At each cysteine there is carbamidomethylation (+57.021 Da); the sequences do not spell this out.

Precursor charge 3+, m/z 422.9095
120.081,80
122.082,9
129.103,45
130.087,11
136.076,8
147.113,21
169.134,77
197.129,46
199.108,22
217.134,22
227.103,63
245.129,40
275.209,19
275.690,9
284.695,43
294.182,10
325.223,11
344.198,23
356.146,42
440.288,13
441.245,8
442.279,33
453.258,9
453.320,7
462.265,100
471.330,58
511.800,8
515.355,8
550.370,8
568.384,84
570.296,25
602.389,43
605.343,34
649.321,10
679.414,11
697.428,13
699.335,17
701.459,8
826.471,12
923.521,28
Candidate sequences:
- FPVPEEPPVKK	very high, 98%
Formula: C61H95N13O16
Theoretical neutral mass: 1265.7020 Da
Precursor mass error: +3.7 ppm
Matched intensity: 84%
Cleavages seen: 8 of 10
Protein match: E3 SUMO-protein ligase ZBED1 (ZBED1, O96006)
Position in protein: 521-531
Taxon: Homo sapiens
Precursor neutral mass: 1265.707 Da
Labelled peaks: 462.27 [y8++], 568.38 [y5], 120.08 [immonium F], 169.13 [internal PV-CO], 227.10 [internal PE], 471.33 [y4], 197.13 [internal PV], 129.10 [y1-H2O], 284.70 [y5++], 356.15 [internal PEE], 245.13 [b2], 923.52 [y8], 570.30 [b5], 344.20 [b3], 217.13 [a2], 199.11 [internal PE-CO], 147.11 [y1], 275.21 [y2], 699.34 [b6], 697.43 [y6], 826.47 [y7], 130.09 [y1-NH3], 679.41 [y6-H2O], 325.22 [internal PVK], 649.32 [internal PVPEEP], 294.18 [internal PVP], 453.26 [y8-H2O++], 511.80 [y9++], 453.32 [y4-H2O]

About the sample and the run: Source organism: Homo sapiens. Fragmentation was carried out by HCD.